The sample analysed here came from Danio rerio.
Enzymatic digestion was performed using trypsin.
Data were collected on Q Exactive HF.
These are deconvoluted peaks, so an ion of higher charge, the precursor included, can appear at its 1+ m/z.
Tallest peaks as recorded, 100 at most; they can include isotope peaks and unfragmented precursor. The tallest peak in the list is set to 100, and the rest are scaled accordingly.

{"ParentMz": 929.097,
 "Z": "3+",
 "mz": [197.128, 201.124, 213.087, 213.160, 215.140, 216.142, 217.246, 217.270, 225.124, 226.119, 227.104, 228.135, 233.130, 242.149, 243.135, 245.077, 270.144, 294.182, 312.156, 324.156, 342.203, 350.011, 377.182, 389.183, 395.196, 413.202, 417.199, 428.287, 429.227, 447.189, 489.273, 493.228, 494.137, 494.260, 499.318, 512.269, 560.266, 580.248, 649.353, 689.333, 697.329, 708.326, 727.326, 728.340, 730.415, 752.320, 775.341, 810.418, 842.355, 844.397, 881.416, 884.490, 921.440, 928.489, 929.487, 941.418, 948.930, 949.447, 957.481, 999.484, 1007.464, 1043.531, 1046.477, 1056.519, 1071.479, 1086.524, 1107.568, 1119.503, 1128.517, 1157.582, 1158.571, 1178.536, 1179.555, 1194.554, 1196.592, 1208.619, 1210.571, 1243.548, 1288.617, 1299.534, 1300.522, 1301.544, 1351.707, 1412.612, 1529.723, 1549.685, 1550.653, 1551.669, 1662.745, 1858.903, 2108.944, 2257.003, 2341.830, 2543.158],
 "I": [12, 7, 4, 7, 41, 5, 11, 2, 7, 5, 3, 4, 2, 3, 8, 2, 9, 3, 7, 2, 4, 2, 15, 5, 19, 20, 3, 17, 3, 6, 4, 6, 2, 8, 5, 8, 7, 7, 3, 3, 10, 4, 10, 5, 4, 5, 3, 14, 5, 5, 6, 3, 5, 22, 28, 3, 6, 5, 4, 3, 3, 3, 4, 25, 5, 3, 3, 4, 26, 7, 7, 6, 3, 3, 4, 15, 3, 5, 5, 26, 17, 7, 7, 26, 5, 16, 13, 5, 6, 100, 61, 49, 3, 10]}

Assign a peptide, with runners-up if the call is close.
{"EISTVFPDAYIHLGGDEVDFSC(+57.02)WK": "99%"}

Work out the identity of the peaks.
| m/z | ion |
|---|---|
| 493.228 | y3 |
| 580.248 | y4 |
| 727.326 | y5 |
| 842.355 | y6 |
| 941.418 | y7 |
| 1299.534 | y11 |
| 1412.612 | y12 |
| 1549.685 | y13 |
| 775.341 | y13(2+) |
| 1662.745 | y14 |
| 948.930 | y16(2+) |
| 2108.944 | y18 |
| 1128.517 | y19(2+) |
| 2543.158 | y22 |
| 243.135 | b2 |
| 1046.477 | y18-NH3(2+) |
| 1119.503 | y19-H2O(2+) |
| 225.124 | b2-H2O |
| 312.156 | b3-H2O |
| 413.202 | b4-H2O |
| 512.269 | b5-H2O |
| 215.140 | a2 |
| 228.135 | int LGG |
| 447.189 | int PDAY |
| 697.329 | int PDAYIH |
| 216.142 | a2 isotope |

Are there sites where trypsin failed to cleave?
Zero missed sites.

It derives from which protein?
Beta-hexosaminidase (hexb, A0A8M2BJ34), residues 322 to 345.

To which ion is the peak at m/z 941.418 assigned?
Peak m/z 941.418 -> y7: the last 7 residues (VDFSCWK), charge 1+.

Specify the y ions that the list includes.
y3, y4, y5, y6, y7, y11, y12, y13, y14, y16, y18, y19 and y22.